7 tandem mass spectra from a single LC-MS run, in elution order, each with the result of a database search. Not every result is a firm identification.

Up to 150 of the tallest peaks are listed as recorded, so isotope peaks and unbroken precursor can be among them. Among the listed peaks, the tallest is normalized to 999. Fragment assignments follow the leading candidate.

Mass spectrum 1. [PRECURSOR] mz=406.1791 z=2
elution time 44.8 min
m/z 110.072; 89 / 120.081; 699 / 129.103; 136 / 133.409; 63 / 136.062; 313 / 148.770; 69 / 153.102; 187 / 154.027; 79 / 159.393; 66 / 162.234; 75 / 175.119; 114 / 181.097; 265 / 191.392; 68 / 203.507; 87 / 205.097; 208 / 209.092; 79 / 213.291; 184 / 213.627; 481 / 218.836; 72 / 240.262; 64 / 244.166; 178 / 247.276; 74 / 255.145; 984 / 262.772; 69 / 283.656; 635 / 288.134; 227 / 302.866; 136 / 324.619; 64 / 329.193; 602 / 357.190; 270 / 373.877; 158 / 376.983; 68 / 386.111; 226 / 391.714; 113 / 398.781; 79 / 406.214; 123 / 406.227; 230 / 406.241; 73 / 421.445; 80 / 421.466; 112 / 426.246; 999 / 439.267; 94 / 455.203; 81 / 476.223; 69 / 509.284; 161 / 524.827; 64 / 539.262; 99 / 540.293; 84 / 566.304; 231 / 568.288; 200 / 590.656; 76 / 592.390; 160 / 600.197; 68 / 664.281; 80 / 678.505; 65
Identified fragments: y1 175.12; y3 329.19; y4 426.25; y4^2+ 213.63; y6 664.28; b2 205.10; b3 386.11; y5-H3PO4 509.28; y5-H3PO4^2+ 255.15; y6-H3PO4 566.30; y6-H3PO4^2+ 283.66; b3-H3PO4 288.13; b6-H3PO4 539.26; prec-H3PO4^2+ 357.19; immonium F 120.08
Ranked matches:
1. FGT[+79.9663]PPGR | 0.99
Precursor mass error: +1.3 ppm; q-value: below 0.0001; Protein: Kazrin (KAZN, Q674X7); Residues: 693-699; Precursor neutral mass: 810.344 Da; Order not shown by the fragments: P5-G6

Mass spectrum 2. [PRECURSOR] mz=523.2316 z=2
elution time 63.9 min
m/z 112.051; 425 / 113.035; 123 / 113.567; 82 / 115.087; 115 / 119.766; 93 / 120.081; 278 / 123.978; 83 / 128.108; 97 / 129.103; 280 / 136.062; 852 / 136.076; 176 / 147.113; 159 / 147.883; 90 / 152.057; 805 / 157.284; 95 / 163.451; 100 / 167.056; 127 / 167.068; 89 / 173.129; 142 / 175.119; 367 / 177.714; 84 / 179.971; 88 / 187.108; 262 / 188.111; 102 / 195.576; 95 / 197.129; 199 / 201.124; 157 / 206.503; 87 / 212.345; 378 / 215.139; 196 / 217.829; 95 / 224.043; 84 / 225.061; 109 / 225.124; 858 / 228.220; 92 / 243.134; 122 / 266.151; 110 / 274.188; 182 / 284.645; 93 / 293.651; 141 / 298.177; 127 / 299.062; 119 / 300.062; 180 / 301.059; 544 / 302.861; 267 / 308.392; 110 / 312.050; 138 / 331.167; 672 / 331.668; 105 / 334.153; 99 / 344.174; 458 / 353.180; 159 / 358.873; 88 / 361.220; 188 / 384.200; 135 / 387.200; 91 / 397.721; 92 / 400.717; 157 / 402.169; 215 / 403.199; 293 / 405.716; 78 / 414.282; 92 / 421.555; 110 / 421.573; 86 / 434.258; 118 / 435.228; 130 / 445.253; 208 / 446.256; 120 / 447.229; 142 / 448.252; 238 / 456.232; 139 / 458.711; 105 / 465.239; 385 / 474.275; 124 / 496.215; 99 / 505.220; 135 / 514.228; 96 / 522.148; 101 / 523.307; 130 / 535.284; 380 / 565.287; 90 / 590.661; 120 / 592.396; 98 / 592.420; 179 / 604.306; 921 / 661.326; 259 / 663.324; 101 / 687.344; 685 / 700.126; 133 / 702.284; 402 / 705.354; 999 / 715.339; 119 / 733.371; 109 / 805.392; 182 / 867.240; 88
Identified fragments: y1 175.12; y2 274.19; y3 361.22; y4 448.25; y5 535.28; y6 702.28; y7^2+ 402.17; y8^2+ 458.71; b2 243.13; y6-H3PO4 604.31; y7-H3PO4 705.35; y7-H3PO4^2+ 353.18; b2-H2O 225.12; a2 215.14; prec-H2O^2+ 514.23
Ranked matches:
1. [+42.0106]-SLTS[+79.9663]SSSVR | 0.98
Precursor mass error: -0.2 ppm; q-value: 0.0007; Protein: CDGSH iron-sulfur domain-containing protein 1 (CISD1, Q9NZ45); Residues: 2-10; Precursor neutral mass: 1044.449 Da; Order not shown by the fragments: none

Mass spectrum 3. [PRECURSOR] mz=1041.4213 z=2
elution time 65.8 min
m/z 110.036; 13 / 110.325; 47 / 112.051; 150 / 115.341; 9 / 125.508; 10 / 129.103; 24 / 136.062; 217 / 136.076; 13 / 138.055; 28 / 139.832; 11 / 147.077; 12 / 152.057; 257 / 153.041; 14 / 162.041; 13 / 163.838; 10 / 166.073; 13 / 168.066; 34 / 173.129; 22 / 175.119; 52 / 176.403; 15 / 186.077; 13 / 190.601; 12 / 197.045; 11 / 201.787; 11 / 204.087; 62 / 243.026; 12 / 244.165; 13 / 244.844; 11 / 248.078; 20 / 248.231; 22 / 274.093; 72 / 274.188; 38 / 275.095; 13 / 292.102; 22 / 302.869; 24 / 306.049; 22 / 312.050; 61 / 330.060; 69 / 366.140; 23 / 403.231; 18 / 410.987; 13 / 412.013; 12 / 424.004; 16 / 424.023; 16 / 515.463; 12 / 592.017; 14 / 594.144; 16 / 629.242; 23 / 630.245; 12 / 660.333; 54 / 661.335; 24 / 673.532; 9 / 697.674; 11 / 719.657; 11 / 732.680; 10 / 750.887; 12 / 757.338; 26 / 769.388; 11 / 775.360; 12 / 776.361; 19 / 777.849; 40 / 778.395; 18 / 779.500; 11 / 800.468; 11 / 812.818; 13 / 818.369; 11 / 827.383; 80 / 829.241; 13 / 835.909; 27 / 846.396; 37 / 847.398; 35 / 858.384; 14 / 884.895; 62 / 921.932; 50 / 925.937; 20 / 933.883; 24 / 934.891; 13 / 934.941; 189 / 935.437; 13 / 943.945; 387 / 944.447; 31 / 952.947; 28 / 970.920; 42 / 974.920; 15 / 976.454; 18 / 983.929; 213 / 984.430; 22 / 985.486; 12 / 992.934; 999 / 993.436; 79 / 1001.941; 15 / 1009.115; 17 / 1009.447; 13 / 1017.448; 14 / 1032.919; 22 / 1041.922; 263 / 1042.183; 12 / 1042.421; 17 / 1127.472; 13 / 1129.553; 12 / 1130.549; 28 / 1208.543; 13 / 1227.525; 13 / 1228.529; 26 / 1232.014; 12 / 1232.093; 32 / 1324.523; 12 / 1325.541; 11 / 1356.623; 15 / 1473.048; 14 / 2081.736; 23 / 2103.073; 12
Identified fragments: y1 175.12; y2 274.19; y3 403.23; y5 660.33; y6 775.36; y7 846.40; y10 1227.53; y10-H3PO4 1129.55; y15-NH3^2+ 884.90; b6-H3PO4 629.24; b7-H3PO4 757.34; b8-H3PO4 858.38; b12-H3PO4 1324.52; b6-H3PO4 M+1 630.25; y5 M+1 661.34; y7 M+1 847.40
Ranked matches:
1. T[+79.9663]DDVSEKTS[+79.9663]LADQEEVR | 0.80
Precursor neutral mass: 2080.828 Da

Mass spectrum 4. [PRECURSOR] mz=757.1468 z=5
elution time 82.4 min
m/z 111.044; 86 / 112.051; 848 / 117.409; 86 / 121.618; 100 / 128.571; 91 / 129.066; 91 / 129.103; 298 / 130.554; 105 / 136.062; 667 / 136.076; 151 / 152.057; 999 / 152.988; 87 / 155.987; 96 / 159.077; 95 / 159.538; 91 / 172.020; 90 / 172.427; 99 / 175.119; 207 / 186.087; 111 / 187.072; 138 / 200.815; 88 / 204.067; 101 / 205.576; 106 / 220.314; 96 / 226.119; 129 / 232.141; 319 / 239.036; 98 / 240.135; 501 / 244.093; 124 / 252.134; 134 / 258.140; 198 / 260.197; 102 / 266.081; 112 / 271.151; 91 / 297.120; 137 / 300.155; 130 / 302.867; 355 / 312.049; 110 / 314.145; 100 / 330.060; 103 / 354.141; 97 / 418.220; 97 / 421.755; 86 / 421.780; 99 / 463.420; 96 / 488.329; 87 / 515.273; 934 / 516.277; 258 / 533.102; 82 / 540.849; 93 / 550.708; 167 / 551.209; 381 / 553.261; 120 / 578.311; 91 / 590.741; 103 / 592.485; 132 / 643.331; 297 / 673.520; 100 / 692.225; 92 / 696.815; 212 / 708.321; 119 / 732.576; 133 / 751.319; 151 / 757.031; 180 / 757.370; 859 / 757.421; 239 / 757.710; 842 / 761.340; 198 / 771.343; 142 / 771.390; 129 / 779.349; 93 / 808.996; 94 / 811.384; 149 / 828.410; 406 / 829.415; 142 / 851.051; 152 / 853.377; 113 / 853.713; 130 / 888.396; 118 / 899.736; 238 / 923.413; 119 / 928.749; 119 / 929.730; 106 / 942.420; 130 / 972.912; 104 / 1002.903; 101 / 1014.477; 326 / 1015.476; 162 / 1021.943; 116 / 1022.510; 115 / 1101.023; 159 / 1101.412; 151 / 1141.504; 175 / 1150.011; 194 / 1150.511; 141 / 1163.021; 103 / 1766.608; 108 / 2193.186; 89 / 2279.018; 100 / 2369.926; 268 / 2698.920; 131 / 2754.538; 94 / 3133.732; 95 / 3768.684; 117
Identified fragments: y1 175.12; y2 232.14; y3 418.22; y4 515.27; y5 643.33; y6 771.39; y7 828.41; y9 1014.48; b10^2+ 590.74; b17^2+ 972.91; b21^2+ 1150.01; b25^3+ 899.74; b26^3+ 923.41; b27^3+ 942.42; y7-NH3 811.38; b2-H2O 240.14; b5-H2O 553.26; b21-H3PO4^2+ 1101.02; b21-NH3^2+ 1141.50; internal-GEG 244.09; internal-EGL 300.16; internal-GQQ 314.15; y4 M+1 516.28; y7 M+1 829.42; y9 M+1 1015.48; b21^2+ M+1 1150.51
Ranked matches:
1. EKPTDT[+79.9663]EGLEGSPEKHEPSAVPATEAGEGQQPWGR | 0.45
2. EKPT[+79.9663]DTEGLEGSPEKHEPSAVPATEAGEGQQPWGR | 0.25
3. EKPTDTEGLEGS[+79.9663]PEKHEPSAVPATEAGEGQQPWGR | 0.20
Protein: Protein phosphatase 1 regulatory subunit 12B (PPP1R12B, O60237); Residues: 676-710; Precursor neutral mass: 3780.698 Da

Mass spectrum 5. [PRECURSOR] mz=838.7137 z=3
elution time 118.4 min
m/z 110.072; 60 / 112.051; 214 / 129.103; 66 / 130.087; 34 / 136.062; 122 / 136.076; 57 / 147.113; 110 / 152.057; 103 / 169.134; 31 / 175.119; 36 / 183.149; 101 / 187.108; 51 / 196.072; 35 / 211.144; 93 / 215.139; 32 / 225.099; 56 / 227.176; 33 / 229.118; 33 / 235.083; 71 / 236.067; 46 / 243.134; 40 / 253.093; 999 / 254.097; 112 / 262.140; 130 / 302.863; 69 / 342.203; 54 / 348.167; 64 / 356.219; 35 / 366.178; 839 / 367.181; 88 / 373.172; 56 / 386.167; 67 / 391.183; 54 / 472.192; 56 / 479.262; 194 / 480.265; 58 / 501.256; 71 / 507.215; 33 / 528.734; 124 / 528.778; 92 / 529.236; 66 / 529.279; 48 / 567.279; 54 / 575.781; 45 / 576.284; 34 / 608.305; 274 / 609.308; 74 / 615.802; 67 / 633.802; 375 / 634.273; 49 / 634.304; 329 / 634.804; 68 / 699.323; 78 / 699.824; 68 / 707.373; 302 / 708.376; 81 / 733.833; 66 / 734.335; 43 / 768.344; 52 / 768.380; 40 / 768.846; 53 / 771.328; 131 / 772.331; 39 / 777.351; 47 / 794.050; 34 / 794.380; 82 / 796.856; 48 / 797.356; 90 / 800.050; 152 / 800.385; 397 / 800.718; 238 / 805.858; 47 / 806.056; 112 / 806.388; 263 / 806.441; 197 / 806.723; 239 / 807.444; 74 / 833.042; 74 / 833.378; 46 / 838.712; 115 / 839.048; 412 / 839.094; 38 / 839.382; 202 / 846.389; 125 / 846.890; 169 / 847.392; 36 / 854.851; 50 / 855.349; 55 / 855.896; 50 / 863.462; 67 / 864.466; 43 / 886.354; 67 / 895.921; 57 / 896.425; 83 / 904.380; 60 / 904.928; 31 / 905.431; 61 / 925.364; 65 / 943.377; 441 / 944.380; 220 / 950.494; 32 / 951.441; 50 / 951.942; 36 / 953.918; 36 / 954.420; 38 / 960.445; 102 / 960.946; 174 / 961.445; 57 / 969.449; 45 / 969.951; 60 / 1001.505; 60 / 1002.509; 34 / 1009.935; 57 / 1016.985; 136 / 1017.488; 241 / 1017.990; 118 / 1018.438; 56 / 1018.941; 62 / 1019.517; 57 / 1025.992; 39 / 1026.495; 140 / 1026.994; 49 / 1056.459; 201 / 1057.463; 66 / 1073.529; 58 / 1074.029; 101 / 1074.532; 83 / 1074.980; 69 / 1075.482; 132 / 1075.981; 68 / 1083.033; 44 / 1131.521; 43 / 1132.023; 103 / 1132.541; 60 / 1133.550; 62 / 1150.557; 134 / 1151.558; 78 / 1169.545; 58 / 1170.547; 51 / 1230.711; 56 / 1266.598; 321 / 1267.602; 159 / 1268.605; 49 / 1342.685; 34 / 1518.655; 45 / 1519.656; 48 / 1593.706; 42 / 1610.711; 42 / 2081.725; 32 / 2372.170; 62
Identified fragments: y1 147.11; y2 262.14; y3 391.18; y5 634.27; y6 771.33; y6^2+ 386.17; y7 886.35; y8 943.38; y8^2+ 472.19; y9 1056.46; y9^2+ 528.73; y10 1169.55; y11 1266.60; y11^2+ 633.80; y12^2+ 699.32; y15^2+ 854.85; y16^2+ 904.38; y17^2+ 953.92; y18^2+ 1018.44; y19^2+ 1074.98; y20^2+ 1131.52; b2 253.09; b3 366.18; b4 479.26; b5 608.31; b6 707.37; b7 806.44; b8 863.46; b9 950.49; y1-H2O 129.10; y1-NH3 130.09; y3-H2O 373.17; y8-H2O 925.36; y13-H3PO4^2+ 733.83; y14-H3PO4^2+ 777.35; y15-H3PO4 1610.71; y15-H3PO4^2+ 805.86; y17-H3PO4^2+ 904.93; y18-H3PO4^2+ 969.45; y19-H3PO4^2+ 1025.99; b2-H2O 235.08; b3-H2O 348.17; b10-H3PO4 1019.52; b11-H3PO4 1150.56; b11-H3PO4^2+ 575.78; a2 225.10; prec-H3PO4^3+ 806.06; prec-NH3^3+ 833.04; prec^3+ 838.71; internal-PL-CO 183.15; internal-PL 211.14; internal-IE-CO 215.14; internal-II 227.18; internal-EV 229.12; internal-IE 243.13; internal-IEV 342.20; internal-IIE 356.22; immonium H 110.07; b2 M+1 254.10; b3 M+1 367.18; b4 M+1 480.27; y9^2+ M+1 529.24; b11-H3PO4^2+ M+1 576.28; b5 M+1 609.31; y11^2+ M+1 634.30; y11^2+ M+2 634.80; y12^2+ M+1 699.82; b6 M+1 708.38; y13-H3PO4^2+ M+1 734.34; y6 M+1 772.33; prec-H3PO4^3+ M+1 806.39; prec-H3PO4^3+ M+2 806.72; b7 M+1 807.44; prec-NH3^3+ M+1 833.38; y15^2+ M+1 855.35; b8 M+1 864.47; y17-H3PO4^2+ M+1 905.43; y8 M+1 944.38; y17^2+ M+1 954.42; y18-H3PO4^2+ M+1 969.95; y18^2+ M+1 1018.94; y9 M+1 1057.46; y19^2+ M+1 1075.48; y19^2+ M+2 1075.98; y20^2+ M+1 1132.02; b11-H3PO4 M+1 1151.56; y10 M+1 1170.55; y11 M+1 1267.60; y11 M+2 1268.61
Ranked matches:
1. DHIIEVVGSS[+79.9663]MPLIGDHQDEDK | 0.95
2. DHIIEVVGS[+79.9663]SMPLIGDHQDEDK | 0.05
Precursor mass error: +1.9 ppm; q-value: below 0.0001; Protein: Synapsin-1 (SYN1, P17600); Residues: 382-403; Precursor neutral mass: 2513.119 Da; Order not shown by the fragments: D1-H2, Q18-D19

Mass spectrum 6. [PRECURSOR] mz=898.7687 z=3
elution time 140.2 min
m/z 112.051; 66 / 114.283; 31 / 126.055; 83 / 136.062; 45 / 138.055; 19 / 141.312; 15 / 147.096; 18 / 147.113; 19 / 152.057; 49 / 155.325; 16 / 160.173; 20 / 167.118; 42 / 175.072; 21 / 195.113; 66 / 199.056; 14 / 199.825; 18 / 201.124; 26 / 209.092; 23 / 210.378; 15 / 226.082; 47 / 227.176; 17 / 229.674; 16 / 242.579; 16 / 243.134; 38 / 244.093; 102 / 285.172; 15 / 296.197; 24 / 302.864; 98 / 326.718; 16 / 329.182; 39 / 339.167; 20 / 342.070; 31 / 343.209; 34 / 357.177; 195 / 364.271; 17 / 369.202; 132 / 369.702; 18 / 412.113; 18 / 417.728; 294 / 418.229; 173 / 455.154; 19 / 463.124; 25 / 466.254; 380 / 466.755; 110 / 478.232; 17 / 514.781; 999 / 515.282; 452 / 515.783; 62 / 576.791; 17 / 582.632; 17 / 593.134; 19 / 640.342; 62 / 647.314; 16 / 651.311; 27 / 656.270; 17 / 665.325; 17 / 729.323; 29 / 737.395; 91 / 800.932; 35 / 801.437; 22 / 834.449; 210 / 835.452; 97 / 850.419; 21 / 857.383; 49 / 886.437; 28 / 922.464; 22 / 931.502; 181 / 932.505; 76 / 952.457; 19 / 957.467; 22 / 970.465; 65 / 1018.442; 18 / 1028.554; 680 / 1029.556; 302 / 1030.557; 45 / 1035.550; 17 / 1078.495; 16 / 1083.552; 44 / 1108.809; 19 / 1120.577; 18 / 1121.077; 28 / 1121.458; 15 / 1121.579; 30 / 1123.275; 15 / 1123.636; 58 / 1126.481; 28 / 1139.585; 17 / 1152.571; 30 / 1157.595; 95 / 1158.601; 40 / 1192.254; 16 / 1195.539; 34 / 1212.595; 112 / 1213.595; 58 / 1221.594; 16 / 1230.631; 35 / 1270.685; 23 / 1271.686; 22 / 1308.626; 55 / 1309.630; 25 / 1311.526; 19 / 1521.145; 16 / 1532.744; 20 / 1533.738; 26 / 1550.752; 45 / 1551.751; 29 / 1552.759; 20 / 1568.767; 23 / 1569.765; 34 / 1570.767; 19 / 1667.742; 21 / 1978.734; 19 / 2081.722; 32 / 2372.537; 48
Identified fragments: y3 343.21; y6 640.34; y7 737.40; y7^2+ 369.20; y8 834.45; y8^2+ 417.73; y9 931.50; y9^2+ 466.25; y10 1028.55; y10^2+ 514.78; y11 1157.60; y12 1270.69; y21^2+ 1120.58; b2 175.07; b3 342.07; b4 455.15; b12 1311.53; y11-H2O 1139.59; b3-H3PO4 244.09; b4-H3PO4 357.18; b15-H3PO4 1568.77; internal-PP-CO 167.12; internal-PP 195.11; internal-LL 227.18; internal-LE 243.13; y7^2+ M+1 369.70; y8^2+ M+1 418.23; y9^2+ M+1 466.76; y10^2+ M+1 515.28; y10^2+ M+2 515.78; y8 M+1 835.45; y9 M+1 932.51; y10 M+1 1029.56; y10 M+2 1030.56; y21^2+ M+1 1121.08; y21^2+ M+2 1121.58; y11 M+1 1158.60; y12 M+1 1271.69; b15-H3PO4 M+1 1569.77; b15-H3PO4 M+2 1570.77
Ranked matches:
1. SSS[+79.9663]LPGTAC[+57.0215]LEQLLEPPPPPAEPAR | 0.70
2. S[+79.9663]SSLPGTAC[+57.0215]LEQLLEPPPPPAEPAR | 0.20
3. SS[+79.9663]SLPGTAC[+57.0215]LEQLLEPPPPPAEPAR | 0.05
Protein: Multiple C2 and transmembrane domain-containing protein 1 (MCTP1, Q6DN14); Residues: 198-222; Precursor neutral mass: 2693.284 Da

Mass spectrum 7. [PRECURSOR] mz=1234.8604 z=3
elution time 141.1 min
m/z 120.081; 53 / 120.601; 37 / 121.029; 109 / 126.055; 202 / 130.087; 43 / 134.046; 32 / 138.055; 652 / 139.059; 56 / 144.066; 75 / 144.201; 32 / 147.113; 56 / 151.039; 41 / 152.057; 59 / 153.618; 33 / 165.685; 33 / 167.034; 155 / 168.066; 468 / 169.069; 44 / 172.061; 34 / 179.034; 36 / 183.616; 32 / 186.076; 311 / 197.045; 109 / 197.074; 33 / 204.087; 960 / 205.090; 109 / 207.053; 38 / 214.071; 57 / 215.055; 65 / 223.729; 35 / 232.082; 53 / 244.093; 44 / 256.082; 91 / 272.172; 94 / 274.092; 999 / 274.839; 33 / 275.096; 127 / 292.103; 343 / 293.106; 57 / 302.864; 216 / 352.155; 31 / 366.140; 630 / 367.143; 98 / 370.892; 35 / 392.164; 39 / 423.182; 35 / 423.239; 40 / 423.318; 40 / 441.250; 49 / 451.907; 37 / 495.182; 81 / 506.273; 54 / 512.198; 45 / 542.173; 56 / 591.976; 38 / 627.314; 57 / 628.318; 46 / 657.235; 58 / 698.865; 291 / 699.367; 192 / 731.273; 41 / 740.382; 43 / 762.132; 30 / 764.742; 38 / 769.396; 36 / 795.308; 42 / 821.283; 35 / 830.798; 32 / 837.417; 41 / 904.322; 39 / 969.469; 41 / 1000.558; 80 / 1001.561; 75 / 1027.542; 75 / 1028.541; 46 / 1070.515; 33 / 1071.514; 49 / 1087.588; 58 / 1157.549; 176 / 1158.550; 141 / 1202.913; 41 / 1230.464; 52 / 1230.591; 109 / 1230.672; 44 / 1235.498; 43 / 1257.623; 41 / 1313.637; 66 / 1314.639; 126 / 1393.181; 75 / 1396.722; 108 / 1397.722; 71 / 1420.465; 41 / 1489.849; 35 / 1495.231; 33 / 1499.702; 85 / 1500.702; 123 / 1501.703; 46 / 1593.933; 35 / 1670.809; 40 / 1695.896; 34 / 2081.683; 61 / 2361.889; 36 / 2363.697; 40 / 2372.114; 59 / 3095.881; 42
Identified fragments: y1 147.11; y3 441.25; y5 627.31; y8 969.47; y9 1070.52; y10 1157.55; y12 1313.64; y14 1499.70; b8 821.28; y1-NH3 130.09; y3-H2O 423.24; y7-NH3 837.42; immonium F 120.08; y5 M+1 628.32; y10 M+1 1158.55; y14 M+1 1500.70; y14 M+2 1501.70
Ranked matches:
1. TDADSESDNS[+79.9663]DNNTIFVQGLGEGVSTDQVGEFFK | 0.45
2. TDADSESDNSDNNT[+79.9663]IFVQGLGEGVSTDQVGEFFK | 0.20
3. TDADS[+79.9663]ESDNSDNNTIFVQGLGEGVSTDQVGEFFK | 0.10
4. T[+79.9663]DADSESDNSDNNTIFVQGLGEGVSTDQVGEFFK | 0.05
Protein: TATA-binding protein-associated factor 2N (TAF15, Q92804); Residues: 222-255; Precursor neutral mass: 3701.559 Da

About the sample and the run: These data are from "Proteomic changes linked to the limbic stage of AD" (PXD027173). Sample organism: Homo sapiens. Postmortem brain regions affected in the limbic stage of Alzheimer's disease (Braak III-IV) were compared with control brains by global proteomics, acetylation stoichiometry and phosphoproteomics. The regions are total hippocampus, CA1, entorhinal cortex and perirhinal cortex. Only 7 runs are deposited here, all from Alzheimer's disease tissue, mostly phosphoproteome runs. Conditions of this sample: material: brain tissue, entorhinal cortex; clinical group: Alzheimer's disease (Braak stage III-IV); extract: Fe(III)-IMAC phosphopeptide enrichment. Digestion enzyme: trypsin. Instrument: Q Exactive HF; fragmentation: HCD.